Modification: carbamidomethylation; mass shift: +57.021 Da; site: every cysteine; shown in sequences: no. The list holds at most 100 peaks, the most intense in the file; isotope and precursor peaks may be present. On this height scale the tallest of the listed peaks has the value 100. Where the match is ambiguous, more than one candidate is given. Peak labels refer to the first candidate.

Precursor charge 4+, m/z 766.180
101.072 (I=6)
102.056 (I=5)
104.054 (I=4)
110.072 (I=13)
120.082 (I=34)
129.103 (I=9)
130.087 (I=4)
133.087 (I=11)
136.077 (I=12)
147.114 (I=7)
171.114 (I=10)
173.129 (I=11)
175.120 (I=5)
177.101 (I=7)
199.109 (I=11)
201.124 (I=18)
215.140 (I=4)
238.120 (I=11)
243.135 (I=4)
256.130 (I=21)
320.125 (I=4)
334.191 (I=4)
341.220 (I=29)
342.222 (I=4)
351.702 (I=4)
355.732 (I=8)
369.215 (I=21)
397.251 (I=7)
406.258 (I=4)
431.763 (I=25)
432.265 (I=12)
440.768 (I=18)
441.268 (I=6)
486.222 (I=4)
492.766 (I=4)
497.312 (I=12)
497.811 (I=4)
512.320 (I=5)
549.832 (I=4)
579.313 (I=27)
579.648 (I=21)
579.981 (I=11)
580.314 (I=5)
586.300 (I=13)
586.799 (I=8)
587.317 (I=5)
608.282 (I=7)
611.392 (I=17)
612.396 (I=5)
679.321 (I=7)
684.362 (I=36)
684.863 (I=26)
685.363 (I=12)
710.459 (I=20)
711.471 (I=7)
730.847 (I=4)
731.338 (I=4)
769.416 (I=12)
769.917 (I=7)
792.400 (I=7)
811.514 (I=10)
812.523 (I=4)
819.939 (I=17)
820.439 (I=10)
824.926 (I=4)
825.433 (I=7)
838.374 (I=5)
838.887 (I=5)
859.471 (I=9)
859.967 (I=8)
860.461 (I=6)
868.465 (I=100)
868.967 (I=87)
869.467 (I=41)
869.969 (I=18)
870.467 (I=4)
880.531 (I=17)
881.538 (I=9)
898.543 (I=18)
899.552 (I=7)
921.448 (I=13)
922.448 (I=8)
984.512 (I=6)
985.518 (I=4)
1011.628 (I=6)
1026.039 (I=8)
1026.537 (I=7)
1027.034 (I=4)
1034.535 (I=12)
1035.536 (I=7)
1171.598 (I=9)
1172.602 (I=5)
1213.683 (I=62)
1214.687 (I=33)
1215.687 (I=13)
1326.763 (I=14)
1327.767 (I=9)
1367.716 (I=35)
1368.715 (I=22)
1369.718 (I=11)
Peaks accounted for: 868.465 -> y_16²⁺; 868.967 -> y_16²⁺ M+1; 1213.683 -> b_11; 869.467 -> y_16²⁺ M+2; 684.362 -> y_12²⁺; 1367.716 -> y_12; 1214.687 -> b_11 M+1; 579.313 -> y_16³⁺; 684.863 -> y_12²⁺ M+1; 1368.715 -> y_12 M+1; 369.215 -> int(IPTG); 579.648 -> y_16³⁺ M+1; 256.130 -> int(PTG); 710.459 -> b_6; 869.969 -> y_16²⁺ M+3; 440.768 -> b_8-H2O²⁺; 898.543 -> b_8; 201.124 -> int(VT); 611.392 -> b_5; 880.531 -> b_8-H2O; 819.939 -> y_15²⁺; 1326.763 -> b_12; 110.072 -> imm(H); 1215.687 -> b_11 M+2; 586.300 -> y_10²⁺; 921.448 -> y_8; 1034.535 -> y_9; 497.312 -> b_9-H2O²⁺; 685.363 -> y_12²⁺ M+2; 769.416 -> y_14²⁺; 199.109 -> int(PT); 173.129 -> int(VT-CO); 1369.718 -> y_12 M+2; 579.981 -> y_16³⁺ M+2; 238.120 -> int(PTG-H2O); 820.439 -> y_15²⁺ M+1; 811.514 -> b_7; 171.114 -> int(GI); 1327.767 -> b_12 M+1; 1171.598 -> y_10; 881.538 -> b_8-H2O M+1; 859.471 -> y_16-H2O²⁺; 1026.039 -> y_19²⁺; 355.732 -> b_6²⁺; 859.967 -> y_16-H2O²⁺ M+1; 922.448 -> y_8 M+1; 586.799 -> y_10²⁺ M+1; 679.321 -> y_6; 899.552 -> b_8 M+1; 608.282 -> y_5; 769.917 -> y_14²⁺ M+1; 792.400 -> y_7; 397.251 -> b_7-H2O²⁺; 1035.536 -> y_9 M+1; 1026.537 -> y_19²⁺ M+1; 1011.628 -> b_9; 441.268 -> b_8-H2O²⁺ M+1; 175.120 -> y_1; 512.320 -> b_4; 102.056 -> imm(E); 1172.602 -> y_10 M+1; 580.314 -> y_16³⁺ M+3; 612.396 -> b_5 M+1; 812.523 -> b_7 M+1; 334.191 -> int(PVH); 1027.034 -> y_19²⁺ M+2; 104.054 -> imm(M); 406.258 -> b_7²⁺; 497.811 -> b_9-H2O²⁺ M+1; 215.140 -> int(LE-CO); 549.832 -> b_10²⁺; 243.135 -> int(LE)
Candidates:
1. RLLEVVTSISDIPTGIPVHLELASMTNR, probability 99%
Molecular formula: C134H229N37O42S; Calculated monoisotopic mass: 3060.6642 Da; Share of listed intensity explained: 82%; Cleavages seen: 19 of 27; Protein: ADP-dependent glucokinase (ADPGK, Q9BRR6); Taxon: Homo sapiens; Observed mass: 3060.691 Da

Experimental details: Organism(s): Homo sapiens. Cleaved with trypsin. Fragmentation was done with HCD.